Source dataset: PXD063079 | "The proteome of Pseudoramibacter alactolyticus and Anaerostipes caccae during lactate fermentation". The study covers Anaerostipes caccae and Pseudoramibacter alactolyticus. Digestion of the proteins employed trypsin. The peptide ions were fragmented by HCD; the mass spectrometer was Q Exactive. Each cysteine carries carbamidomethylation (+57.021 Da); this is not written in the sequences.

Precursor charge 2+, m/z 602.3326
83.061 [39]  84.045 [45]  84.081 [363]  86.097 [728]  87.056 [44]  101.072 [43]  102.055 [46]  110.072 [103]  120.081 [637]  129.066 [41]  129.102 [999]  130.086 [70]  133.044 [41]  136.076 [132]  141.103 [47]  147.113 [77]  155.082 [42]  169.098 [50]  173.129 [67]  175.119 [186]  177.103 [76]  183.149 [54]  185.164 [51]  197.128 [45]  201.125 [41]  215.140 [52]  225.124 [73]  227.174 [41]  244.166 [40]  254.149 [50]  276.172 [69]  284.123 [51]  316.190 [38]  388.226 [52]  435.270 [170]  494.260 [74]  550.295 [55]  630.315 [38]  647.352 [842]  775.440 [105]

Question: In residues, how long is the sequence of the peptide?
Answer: Residues: 10.

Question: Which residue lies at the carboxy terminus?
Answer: It is arginine (R).

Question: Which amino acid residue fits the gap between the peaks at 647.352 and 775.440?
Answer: That is a gap of 128.088, so it matches lysine (K) (residue mass 128.095).

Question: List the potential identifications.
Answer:
#1 [Gln->pyro-Glu]-QLGFKPDFIR, 99%

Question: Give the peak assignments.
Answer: 175.119 = y1 | 435.270 = y3 | 550.295 = y4 | 647.352 = y5 | 775.440 = y6 | 388.226 = y6^2 | 225.124 = b2 | 630.315 = y5-NH3 | 84.045 = a1 | 197.128 = a2 | 254.149 = a3 | 276.172 = internal-FK | 84.081 = K-NH3 immonium | 86.097 = L/I immonium | 101.072 = Q immonium | 120.081 = F immonium